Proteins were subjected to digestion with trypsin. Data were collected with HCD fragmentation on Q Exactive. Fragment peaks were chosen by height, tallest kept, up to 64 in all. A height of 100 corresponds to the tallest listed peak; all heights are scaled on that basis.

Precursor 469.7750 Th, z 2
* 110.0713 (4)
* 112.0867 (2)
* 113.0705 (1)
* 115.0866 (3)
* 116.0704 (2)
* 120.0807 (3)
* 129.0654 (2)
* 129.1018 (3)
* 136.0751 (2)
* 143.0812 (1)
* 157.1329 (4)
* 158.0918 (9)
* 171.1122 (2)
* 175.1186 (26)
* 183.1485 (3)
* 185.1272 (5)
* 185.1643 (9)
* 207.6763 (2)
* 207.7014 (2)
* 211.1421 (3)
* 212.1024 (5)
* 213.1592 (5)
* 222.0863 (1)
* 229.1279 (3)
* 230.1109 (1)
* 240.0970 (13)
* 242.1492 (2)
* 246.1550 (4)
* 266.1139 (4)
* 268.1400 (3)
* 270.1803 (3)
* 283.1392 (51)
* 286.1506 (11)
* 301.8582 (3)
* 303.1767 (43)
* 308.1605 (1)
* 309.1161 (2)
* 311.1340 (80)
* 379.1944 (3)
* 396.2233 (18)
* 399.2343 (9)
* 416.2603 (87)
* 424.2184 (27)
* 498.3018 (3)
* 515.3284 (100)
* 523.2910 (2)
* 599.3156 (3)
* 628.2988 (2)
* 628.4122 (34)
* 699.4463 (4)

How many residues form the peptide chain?
It contains 10 residues.

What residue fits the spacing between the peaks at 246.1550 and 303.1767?
Between the peaks lies a gap of 57.0217, matching glycine (G), for which the residue mass is 57.0215.

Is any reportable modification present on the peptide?
Yes. Modification entry: cyclisation to pyroglutamate on the N-terminus.

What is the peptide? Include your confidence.
[Gln->pyro-Glu]-QGAALVLGAR 99%

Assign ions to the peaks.
y1 +R	175.12
y2 +A	246.16
y3 +G	303.18
y4 +L	416.26
y5 +V	515.33
y6 +L	628.41
y7 +A	699.45
b3 +[Gln->pyro-Glu]-QGA	240.10
b4 +A	311.13
b5 +L	424.22
b6 +V	523.29
y1-NH3	158.09
y2-NH3	229.13
y3-NH3	286.15
y4-NH3	399.23
y5-NH3	498.30
b3-H2O	222.09
a3	212.10
a4	283.14
a5	396.22
internal AA-CO	115.09
internal GA	129.07
internal AA	143.08
internal AL-CO	157.13
internal LG	171.11
internal AL	185.13
internal LV-CO	185.16
internal LV	213.16
internal LGA	242.15
internal VLG	270.18
Imm-R-NH3	112.09